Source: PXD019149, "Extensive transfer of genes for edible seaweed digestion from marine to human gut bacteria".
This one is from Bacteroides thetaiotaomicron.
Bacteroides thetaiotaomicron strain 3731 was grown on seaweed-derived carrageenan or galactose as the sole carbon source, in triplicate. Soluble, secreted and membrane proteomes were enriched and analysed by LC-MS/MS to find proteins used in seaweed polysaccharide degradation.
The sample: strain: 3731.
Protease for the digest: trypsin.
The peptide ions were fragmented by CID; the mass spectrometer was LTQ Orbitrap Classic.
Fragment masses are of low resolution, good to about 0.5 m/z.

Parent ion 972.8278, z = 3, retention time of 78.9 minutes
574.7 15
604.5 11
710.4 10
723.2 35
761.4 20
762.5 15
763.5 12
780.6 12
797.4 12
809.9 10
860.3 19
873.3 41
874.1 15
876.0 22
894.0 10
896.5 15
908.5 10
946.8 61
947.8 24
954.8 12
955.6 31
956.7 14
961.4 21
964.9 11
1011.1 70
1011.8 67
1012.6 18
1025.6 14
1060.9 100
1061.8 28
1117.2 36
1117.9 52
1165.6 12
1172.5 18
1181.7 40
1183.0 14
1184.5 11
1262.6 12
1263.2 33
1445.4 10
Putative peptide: STGFYQLVEFNADPTVIDKLELNFR
Chance of being right: 0.90
PTMs: none
Formula: C134H202N32O41
Monoisotopic mass: 2915.4705 Da
Precursor error: -3.1 ppm
Backbone bonds with an ion: 9 of 24
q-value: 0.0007
Protein match: Small ribosomal subunit protein bS6 (rpsF, Q8A5S5)
Position in protein: 56-80
Organism: Bacteroides thetaiotaomicron
Measured neutral mass: 2915.462 Da
Annotated peaks: y12(2+) = 723.2; y13(2+) = 780.6; y15(2+) = 873.3; y16(2+) = 946.8; y17(2+) = 1011.1; y18(2+) = 1060.9; y19(2+) = 1117.2; y21(2+) = 1262.6; b7 = 797.4; b8 = 896.5; b9 = 1025.6; b10 = 1172.5; b21(2+) = 1184.5